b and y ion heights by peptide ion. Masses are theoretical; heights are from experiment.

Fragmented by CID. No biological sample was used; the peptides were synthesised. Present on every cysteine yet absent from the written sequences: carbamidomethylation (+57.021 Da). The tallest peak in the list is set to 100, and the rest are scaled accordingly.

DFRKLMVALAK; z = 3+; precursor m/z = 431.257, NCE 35
<pre>
147.11	15 [y1]
210.11	1 [b3 2+]
218.15	16 [y2]
251.17	5 [y5 2+]
263.10	4 [b2]
274.15	3 [b4 2+]
316.69	33 [y6 2+]
330.70	29 [b5 2+]
331.23	32 [y3]
373.24	22 [y7 2+]
396.22	36 [b6 2+]
402.27	84 [y4]
419.20	7 [b3]
437.28	4 [y8 2+]
445.75	22 [b7 2+]
481.27	17 [b8 2+]
501.34	100 [y5]
515.33	38 [y9 2+]
537.81	30 [b9 2+]
547.30	43 [b4]
573.33	36 [b10 2+]
588.87	4 [y10 2+]
632.38	60 [y6]
660.38	14 [b5]
745.46	5 [y7]
791.42	7 [b6]
873.56	1 [y8]
890.49	4 [b7]
961.53	5 [b8]
1029.66	1 [y9]
1074.61	1 [b9]
</pre>

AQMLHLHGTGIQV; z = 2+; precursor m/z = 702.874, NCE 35
<pre>
200.10	1 [b2]
246.14	4 [y2]
331.14	3 [b3]
356.19	1 [y7 2+]
359.23	1 [y3]
416.22	2 [b7 2+]
416.25	2 [y4]
444.23	1 [b4]
481.26	1 [y9 2+]
495.25	5 [b9 2+]
517.30	1 [y5]
523.76	6 [b10 2+]
537.81	1 [y10 2+]
574.32	8 [y6]
580.31	13 [b11 2+]
581.29	6 [b5]
603.33	6 [y11 2+]
644.33	100 [b12 2+]
667.36	2 [y12 2+]
694.37	27 [b6]
711.38	5 [y7]
824.46	7 [y8]
831.43	19 [b7]
888.45	4 [b8]
961.52	12 [y9]
989.50	7 [b9]
1046.52	4 [b10]
1074.61	5 [y10]
1159.60	36 [b11]
1205.65	5 [y11]
1287.66	1 [b12]
</pre>

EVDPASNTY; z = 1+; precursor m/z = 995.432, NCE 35
<pre>
283.13	1 [y2]
344.15	1 [b3]
397.17	1 [y3]
441.20	1 [b4]
484.20	3 [y4]
512.24	8 [b5]
555.24	1 [y5]
599.27	16 [b6]
652.29	100 [y6]
713.31	31 [b7]
767.32	39 [y7]
814.36	63 [b8]
866.39	1 [y8]
</pre>

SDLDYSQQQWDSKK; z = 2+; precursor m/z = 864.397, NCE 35
<pre>
275.21	2 [y2]
316.15	2 [b3]
362.24	19 [y3]
431.18	12 [b4]
460.24	2 [y7 2+]
477.27	16 [y4]
524.26	1 [y8 2+]
567.78	10 [y9 2+]
594.24	10 [b5]
649.31	66 [y10 2+]
663.35	32 [y5]
681.27	5 [b6]
706.83	18 [y11 2+]
763.37	100 [y12 2+]
791.34	30 [b13 2+]
791.40	30 [y6]
809.33	9 [b7]
919.46	28 [y7]
937.39	12 [b8]
1047.52	17 [y8]
1065.45	9 [b9]
1134.55	69 [y9]
1251.53	8 [b10]
1297.62	21 [y10]
1366.55	13 [b11]
1412.64	7 [y11]
1453.59	3 [b12]
1525.73	1 [y12]
1581.68	4 [b13]
</pre>